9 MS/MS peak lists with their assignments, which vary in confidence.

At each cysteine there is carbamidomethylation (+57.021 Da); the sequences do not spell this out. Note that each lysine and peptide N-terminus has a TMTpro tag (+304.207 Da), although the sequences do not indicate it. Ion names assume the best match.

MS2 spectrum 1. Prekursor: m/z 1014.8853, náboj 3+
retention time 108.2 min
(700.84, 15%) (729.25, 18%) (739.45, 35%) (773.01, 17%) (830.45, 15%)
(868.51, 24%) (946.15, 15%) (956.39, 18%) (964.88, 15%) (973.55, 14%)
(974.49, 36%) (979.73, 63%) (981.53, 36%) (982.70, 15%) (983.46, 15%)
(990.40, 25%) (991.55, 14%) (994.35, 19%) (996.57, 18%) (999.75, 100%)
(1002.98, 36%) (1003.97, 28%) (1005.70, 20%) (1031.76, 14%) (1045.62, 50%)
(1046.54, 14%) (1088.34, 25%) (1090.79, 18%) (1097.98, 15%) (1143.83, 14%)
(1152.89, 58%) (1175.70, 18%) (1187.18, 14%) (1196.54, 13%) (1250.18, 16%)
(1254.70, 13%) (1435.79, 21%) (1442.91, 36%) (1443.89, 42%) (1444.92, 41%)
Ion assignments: -
Possible sequences: unassigned
Precursor neutral mass: 3041.634 Da

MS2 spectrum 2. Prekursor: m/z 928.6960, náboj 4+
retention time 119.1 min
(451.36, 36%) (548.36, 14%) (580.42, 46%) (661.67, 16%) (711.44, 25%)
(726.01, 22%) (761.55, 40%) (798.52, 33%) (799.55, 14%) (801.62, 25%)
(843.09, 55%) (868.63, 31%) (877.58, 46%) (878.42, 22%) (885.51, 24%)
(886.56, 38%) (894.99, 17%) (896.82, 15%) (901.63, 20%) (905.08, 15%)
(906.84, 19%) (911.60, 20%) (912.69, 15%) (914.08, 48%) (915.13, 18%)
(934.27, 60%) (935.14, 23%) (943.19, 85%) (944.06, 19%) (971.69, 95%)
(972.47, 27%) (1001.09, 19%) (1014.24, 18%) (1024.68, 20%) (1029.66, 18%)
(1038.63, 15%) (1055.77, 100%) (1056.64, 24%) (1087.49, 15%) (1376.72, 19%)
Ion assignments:
m/z 451.36: y1
m/z 580.42: y2
m/z 661.67: b9++
m/z 711.44: y3
m/z 726.01: b10++
m/z 761.55: b11++
m/z 798.52: y4
m/z 799.55: y4 isotope
m/z 801.62: y11++
m/z 843.09: b12++
m/z 885.51: y13++
m/z 886.56: b13++
m/z 905.08: y14-H2O++
m/z 911.60: y5
m/z 914.08: y14++
m/z 943.19: b14++
m/z 971.69: b15++
m/z 1014.24: y16++
m/z 1055.77: b17++
Possible sequences:
* NSMHVDM(+15.99)ADEAYSIGPAPSQQSYLSMEK selected as M+1 (70%)
* N(+0.98)SMHVDM(+15.99)ADEAYSIGPAPSQQSYLSMEK (10%)
Precursor neutral mass: 3710.755 Da (M+1 peak)

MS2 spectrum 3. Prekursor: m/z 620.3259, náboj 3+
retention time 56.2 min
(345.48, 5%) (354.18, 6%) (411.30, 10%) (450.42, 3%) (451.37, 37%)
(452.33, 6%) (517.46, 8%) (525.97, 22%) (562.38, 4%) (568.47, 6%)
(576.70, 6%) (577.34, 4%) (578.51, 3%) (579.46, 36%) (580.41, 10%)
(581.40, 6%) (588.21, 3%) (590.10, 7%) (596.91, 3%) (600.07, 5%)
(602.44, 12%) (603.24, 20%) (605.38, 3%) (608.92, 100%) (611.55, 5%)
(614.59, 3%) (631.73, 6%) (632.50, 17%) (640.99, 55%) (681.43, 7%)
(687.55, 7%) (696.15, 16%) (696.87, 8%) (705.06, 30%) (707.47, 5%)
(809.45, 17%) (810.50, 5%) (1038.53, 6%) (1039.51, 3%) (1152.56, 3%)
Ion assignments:
m/z 354.18: y3++
m/z 411.30: y4++
m/z 451.37: y1
m/z 452.33: y1 isotope
m/z 517.46: y6-NH3++
m/z 525.97: y6++
m/z 579.46: y2
m/z 590.10: y7++
m/z 640.99: b9++
m/z 681.43: b4
m/z 696.15: b10-H2O++
m/z 705.06: b10++
m/z 707.47: y3
m/z 809.45: b5
m/z 810.50: b5 isotope
m/z 1038.53: b7
m/z 1039.51: b7 isotope
m/z 1152.56: b8
Possible sequences:
* SSTTQNN(+0.98)NQQK (50%)
* SSTTQN(+0.98)NNQQK (40%)
The doubt is over which residue is modified.
Precursor neutral mass: 1857.956 Da

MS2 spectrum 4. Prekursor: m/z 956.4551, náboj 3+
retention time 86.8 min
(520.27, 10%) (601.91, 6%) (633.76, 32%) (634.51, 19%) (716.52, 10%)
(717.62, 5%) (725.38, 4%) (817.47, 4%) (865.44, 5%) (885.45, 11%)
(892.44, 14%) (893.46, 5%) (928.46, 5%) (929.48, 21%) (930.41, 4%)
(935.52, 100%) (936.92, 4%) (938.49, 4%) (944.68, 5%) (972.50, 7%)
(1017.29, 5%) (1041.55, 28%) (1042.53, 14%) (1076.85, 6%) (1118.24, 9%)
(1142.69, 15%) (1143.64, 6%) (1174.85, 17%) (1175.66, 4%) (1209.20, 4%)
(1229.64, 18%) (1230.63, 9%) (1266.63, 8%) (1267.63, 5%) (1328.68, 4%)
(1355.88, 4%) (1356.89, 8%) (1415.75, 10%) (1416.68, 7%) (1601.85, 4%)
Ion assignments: -
Possible sequences: unassigned
Precursor neutral mass: 2866.343 Da

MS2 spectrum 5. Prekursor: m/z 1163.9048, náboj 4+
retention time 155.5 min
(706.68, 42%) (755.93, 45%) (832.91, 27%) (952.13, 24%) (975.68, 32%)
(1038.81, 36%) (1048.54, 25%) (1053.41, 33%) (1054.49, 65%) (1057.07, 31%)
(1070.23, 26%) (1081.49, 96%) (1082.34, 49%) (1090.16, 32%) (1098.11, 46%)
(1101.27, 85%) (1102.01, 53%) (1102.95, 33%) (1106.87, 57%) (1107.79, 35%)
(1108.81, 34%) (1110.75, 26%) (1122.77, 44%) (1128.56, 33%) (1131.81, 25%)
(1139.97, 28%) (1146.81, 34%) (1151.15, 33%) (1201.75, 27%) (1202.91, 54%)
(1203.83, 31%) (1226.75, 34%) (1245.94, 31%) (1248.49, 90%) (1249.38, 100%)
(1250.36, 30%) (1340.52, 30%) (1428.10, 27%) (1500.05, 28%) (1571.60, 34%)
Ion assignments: -
Possible sequences: no reliable match
Precursor neutral mass: 4651.590 Da

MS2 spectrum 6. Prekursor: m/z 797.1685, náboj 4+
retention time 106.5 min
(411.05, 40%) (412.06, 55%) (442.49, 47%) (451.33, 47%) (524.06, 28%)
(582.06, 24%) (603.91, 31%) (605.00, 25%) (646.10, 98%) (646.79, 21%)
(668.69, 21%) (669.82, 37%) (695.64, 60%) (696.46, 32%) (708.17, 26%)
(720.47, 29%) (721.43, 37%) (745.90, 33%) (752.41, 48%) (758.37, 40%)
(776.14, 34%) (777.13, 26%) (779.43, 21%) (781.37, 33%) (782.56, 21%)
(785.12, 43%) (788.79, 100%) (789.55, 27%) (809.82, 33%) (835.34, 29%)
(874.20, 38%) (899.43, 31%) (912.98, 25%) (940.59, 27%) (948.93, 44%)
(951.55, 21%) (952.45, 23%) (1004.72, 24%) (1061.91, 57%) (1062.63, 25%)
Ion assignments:
m/z 442.49: y2++
m/z 451.33: y1
m/z 524.06: y3++
m/z 646.79: b9++
m/z 695.64: y6++
m/z 708.17: y12+++
m/z 720.47: b10++
m/z 745.90: y13+++
m/z 785.12: b11++
m/z 788.79: y14+++
m/z 874.20: y9++
m/z 948.93: b14++
m/z 951.55: b6
m/z 1004.72: y11++
Possible sequences:
* TSQNSELNNM(+15.99)Q(+0.98)DLVEDYKK (70%)
* TSQNSELNNM(+15.99)QDLVEDYKK selected as M+1 (5%)
The extra dalton could be deamidation or an isotope peak.
Precursor neutral mass: 3184.645 Da

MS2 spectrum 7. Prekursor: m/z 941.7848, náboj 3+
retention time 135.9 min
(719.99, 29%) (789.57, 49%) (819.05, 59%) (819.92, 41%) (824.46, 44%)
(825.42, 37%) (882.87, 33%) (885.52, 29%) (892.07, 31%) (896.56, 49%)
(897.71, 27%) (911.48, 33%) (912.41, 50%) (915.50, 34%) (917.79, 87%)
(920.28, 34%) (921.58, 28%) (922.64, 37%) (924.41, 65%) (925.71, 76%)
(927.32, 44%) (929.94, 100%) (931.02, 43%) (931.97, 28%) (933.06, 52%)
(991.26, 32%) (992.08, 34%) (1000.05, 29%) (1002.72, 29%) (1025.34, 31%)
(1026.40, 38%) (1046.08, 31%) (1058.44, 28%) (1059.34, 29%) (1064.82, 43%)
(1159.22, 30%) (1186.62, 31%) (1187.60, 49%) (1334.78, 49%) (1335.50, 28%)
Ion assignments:
m/z 719.99: y13++
m/z 819.05: b12++
m/z 824.46: y8 or b5
m/z 882.87: b13++
m/z 911.48: y9
m/z 1000.05: y18++ or b15++
m/z 1058.44: y10
m/z 1186.62: y11
Possible sequences:
* AMTDTFTLQAHDQFSPFSSSSGR selected as M+1 (30%)
* AMTDTFTLQAHDQ(+0.98)FSPFSSSSGR (5%)
The extra dalton could be deamidation or an isotope peak.
Precursor neutral mass: 2822.333 Da (M+1 peak)

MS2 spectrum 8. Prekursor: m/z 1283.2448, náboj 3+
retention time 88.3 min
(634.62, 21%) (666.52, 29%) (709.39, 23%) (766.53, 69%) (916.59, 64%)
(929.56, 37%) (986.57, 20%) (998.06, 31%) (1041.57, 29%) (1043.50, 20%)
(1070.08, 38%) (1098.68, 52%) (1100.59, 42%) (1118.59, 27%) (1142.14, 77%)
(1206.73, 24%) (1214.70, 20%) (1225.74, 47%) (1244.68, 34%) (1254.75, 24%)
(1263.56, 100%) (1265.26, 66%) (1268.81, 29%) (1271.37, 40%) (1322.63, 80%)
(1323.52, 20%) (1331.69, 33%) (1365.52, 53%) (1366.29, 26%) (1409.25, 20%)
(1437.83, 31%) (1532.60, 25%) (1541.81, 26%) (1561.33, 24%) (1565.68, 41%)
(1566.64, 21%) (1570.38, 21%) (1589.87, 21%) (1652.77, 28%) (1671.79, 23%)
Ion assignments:
m/z 666.52: y13++
m/z 709.39: y5
m/z 766.53: y6
m/z 916.59: y19++
m/z 929.56: y7
m/z 986.57: y8
m/z 998.06: y20++
m/z 1041.57: y21++
m/z 1043.50: y9
m/z 1070.08: y22++
m/z 1098.68: y23++
m/z 1100.59: y10
m/z 1118.59: b11
m/z 1142.14: y24++
m/z 1206.73: y25++
m/z 1214.70: b26-H2O++
m/z 1244.68: y12
m/z 1254.75: y27-H2O++
m/z 1263.56: y27++
m/z 1322.63: b13
m/z 1323.52: b13 isotope
m/z 1331.69: y13
m/z 1365.52: y29++ or b30-H2O++
m/z 1409.25: y30++
m/z 1437.83: y31++
m/z 1532.60: b34-H2O++
m/z 1541.81: b34++
m/z 1561.33: b35-H2O++
m/z 1565.68: b16
m/z 1566.64: b16 isotope
m/z 1570.38: b35++
m/z 1589.87: b36-H2O++
m/z 1652.77: b17
m/z 1671.79: y37++
Possible sequences:
* GGSGGSH(+15.99)GGGSGFGGESGGSYGGGEEASGSGGGYGGGSGK (60%)
Precursor neutral mass: 3846.713 Da

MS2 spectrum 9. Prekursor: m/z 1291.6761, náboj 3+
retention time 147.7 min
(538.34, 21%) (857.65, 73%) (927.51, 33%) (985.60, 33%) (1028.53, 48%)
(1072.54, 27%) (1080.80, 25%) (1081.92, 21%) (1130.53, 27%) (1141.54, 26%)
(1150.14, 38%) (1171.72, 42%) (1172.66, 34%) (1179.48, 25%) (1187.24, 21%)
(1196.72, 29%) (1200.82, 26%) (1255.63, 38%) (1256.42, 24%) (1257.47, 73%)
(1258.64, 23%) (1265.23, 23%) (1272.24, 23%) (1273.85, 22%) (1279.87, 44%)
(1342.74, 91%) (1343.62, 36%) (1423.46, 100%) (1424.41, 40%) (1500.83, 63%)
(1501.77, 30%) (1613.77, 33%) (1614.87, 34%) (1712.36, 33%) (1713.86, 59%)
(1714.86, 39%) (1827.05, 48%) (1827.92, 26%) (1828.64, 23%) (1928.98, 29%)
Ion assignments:
m/z 538.34: y2
m/z 927.51: y5
m/z 985.60: b6
m/z 1028.53: y6
m/z 1080.80: y17++
m/z 1130.53: b18++ or y18++
m/z 1141.54: y7
m/z 1150.14: b19-H2O++
m/z 1171.72: b8
m/z 1172.66: b8 isotope
m/z 1187.24: y19++
m/z 1200.82: b20-H2O++
m/z 1255.63: y8
m/z 1342.74: y9
m/z 1343.62: y9 isotope
m/z 1423.46: b24++
m/z 1500.83: b11
m/z 1501.77: b11 isotope
m/z 1613.77: y12
m/z 1712.36: b29++
m/z 1713.86: b13
m/z 1714.86: y13
m/z 1827.05: b14
m/z 1827.92: b14 isotope
m/z 1928.98: y15-NH3
Possible sequences:
* ILVNQLSVDDVNVLTCATGTLSNLTCN(+0.98)NSK (50%)
* ILVNQLSVDDVNVLTCATGTLSNLTCNN(+0.98)SK (50%)
The doubt is over which residue is modified.
Precursor neutral mass: 3872.006 Da

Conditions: The sample material stems from Homo sapiens. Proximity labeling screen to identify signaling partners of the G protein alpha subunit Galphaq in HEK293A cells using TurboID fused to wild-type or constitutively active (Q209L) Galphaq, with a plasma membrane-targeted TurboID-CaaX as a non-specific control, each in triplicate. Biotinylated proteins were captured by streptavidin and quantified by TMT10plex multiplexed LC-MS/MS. Conditions of this sample: strain: HEK293A; material: cells; extract: streptavidin pulldown of biotinylated proteins; multiplexed conditions: Galphaq(Q209L)-TurboID, Galphaq(wild type)-TurboID, TurboID-CaaX control. The proteins underwent trypsin digestion. Run on Orbitrap Fusion, fragmented with CID. Low-resolution MS/MS; allow 0.5 m/z on fragment masses.